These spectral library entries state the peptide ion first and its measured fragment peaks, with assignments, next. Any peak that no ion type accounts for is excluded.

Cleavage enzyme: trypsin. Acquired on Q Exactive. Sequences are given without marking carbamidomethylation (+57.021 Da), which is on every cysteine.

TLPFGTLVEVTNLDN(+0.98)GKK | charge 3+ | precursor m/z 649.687
147.113, 6 (y1); 186.124, 3 (internal-GK); 187.144, 100 (a2); 201.123, 5 (internal-VT); 215.139, 15 (b2); 216.098, 6 (internal-TN);
217.134, 28 (internal-PF-CO); 228.134, 4 (internal-NL); 245.129, 12 (internal-PF); 302.150, 14 (internal-PFG); 306.145, 4 (internal-FGT); 332.229, 27 (y3);
403.198, 18 (internal-PFGT); 429.246, 6 (y4-H2O); 447.256, 45 (y4); 488.287, 15 (a5); 498.271, 24 (b5-H2O); 516.282, 32 (b5);
544.273, 5 (y5-H2O); 562.283, 23 (y5); 615.351, 28 (internal-PFGTLV); 657.358, 6 (y6-H2O); 675.367, 22 (y6); 772.387, 8 (y7-NH3);
789.411, 33 (y7); 872.448, 7 (y8-H2O); 873.434, 13 (y8-NH3); 890.459, 59 (y8); 971.513, 5 (y9-H2O); 989.528, 33 (y9);
1100.561, 20 (y10-H2O); 1118.568, 47 (y10); 1199.626, 7 (y11-H2O); 1217.640, 35 (y11); 1330.721, 13 (y12); 1488.791, 9 (y14)
Certainty: high, 99%

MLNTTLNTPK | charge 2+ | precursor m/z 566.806
84.081, 17 (Imm-K-NH3); 86.097, 34 (Imm-L/I); 87.056, 5 (Imm-N); 104.053, 37 (Imm-M); 129.102, 15 (y1-H2O); 130.087, 5 (y1-NH3);
147.113, 12 (y1); 216.098, 9 (internal-NT); 217.137, 100 (a2); 226.156, 5 (y2-H2O); 228.135, 6 (internal-LN); 244.166, 26 (y2);
245.132, 16 (b2); 329.183, 5 (internal-LNT); 345.213, 9 (y3); 359.175, 4 (b3); 430.231, 6 (internal-LNTT); 441.247, 5 (y4-H2O);
459.257, 11 (y4); 572.341, 12 (y5); 673.388, 21 (y6); 756.427, 3 (y7-H2O); 774.436, 22 (y7); 870.470, 11 (y8-H2O);
871.457, 22 (y8-NH3); 888.478, 46 (y8); 984.540, 6 (y9-NH3); 1001.567, 7 (y9)
Certainty: high, 99%

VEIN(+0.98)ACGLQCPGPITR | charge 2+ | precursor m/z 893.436
133.043, 4 (Imm-C(cam)); 175.119, 7 (y1); 187.072, 3 (internal-N(+0.98)A); 197.128, 2 (internal-IT-H2O); 201.124, 26 (a2); 215.139, 1 (internal-IT);
218.060, 1 (internal-CG); 229.119, 58 (b2); 268.165, 1 (internal-GPI); 276.167, 9 (y2); 289.097, 4 (internal-QC); 299.172, 4 (internal-GLQ);
300.155, 6 (internal-IN(+0.98)A); 331.144, 5 (internal-CGL); 340.151, 7 (internal-EIN(+0.98)-H2O); 342.202, 2 (b3); 347.103, 3 (internal-N(+0.98)AC); 358.161, 2 (internal-EIN(+0.98));
365.219, 2 (internal-PGPI); 404.124, 4 (internal-N(+0.98)ACG); 457.230, 4 (b4); 459.202, 3 (internal-CGLQ); 469.277, 2 (y4-NH3); 486.305, 10 (y4);
528.266, 2 (b5); 543.326, 10 (y5); 623.351, 9 (y6-NH3); 640.379, 100 (y6); 782.399, 2 (y7-H2O); 783.381, 6 (y7-NH3);
800.410, 77 (y7); 910.454, 4 (y8-H2O); 911.446, 17 (y8-NH3); 928.468, 46 (y8); 1041.547, 18 (y9); 1081.543, 3 (y10-NH3);
1098.573, 85 (y10); 1241.574, 6 (y11-NH3); 1258.601, 73 (y11); 1329.638, 47 (y12); 1427.639, 5 (y13-NH3); 1444.671, 64 (y13);
1557.760, 10 (y14)
Certainty: high, 99%